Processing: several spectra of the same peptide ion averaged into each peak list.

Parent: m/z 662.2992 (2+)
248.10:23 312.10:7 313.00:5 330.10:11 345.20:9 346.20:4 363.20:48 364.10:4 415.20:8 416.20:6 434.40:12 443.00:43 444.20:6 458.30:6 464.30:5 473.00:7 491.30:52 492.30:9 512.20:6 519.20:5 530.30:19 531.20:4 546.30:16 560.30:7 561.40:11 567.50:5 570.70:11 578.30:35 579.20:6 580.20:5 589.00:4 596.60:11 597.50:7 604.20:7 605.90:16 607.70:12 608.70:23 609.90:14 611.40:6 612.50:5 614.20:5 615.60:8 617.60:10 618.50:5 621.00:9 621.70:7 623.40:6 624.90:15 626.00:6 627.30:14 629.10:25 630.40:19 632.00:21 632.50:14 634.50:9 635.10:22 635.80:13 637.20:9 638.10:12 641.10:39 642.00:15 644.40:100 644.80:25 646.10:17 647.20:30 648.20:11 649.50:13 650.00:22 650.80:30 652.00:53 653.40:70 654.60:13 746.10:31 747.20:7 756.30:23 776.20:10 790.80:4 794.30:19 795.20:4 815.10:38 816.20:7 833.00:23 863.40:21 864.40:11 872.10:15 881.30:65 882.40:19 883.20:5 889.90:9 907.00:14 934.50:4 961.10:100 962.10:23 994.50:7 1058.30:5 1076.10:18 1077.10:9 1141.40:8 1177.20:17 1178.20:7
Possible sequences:
1. [Acetyl]-ATDISESSGADTK | confident, 99%
Modified residues: acetylation on the N-terminus; Elemental formula: C52H86N14O26; Monoisotopic mass: 1322.5838 Da; Explained intensity: 39%; Backbone bonds with an ion: 8 of 12; Stretches of unproven order: T2-D3, E6-S7, G9-A10, T12-K13
Fragment annotation: 248.10 (y2); 312.10 (b3-18); 330.10 (b3); 345.20 (y3-18); 363.20 (y3); 364.10 (y3 isotope); 415.20 (a4); 443.00 (b4); 491.30 (y5); 492.30 (y5 isotope); 512.20 (b5-18); 530.30 (b5); 531.20 (b5 isotope); 560.30 (y6-18); 578.30 (y6); 579.20 (y6 isotope); 605.90 (y12^2+); 653.40 (p-18^2+); 746.10 (b7); 747.20 (b7 isotope); 794.30 (y8); 795.20 (y8 isotope); 881.30 (y9); 882.40 (y9 isotope); 961.10 (b10); 962.10 (b10 isotope); 994.50 (y10); 1058.30 (b11-18)

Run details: The sample analysed here came from Rattus norvegicus. Fragment ions were generated by CID. The fragment scans are low resolution (about ±0.5 m/z).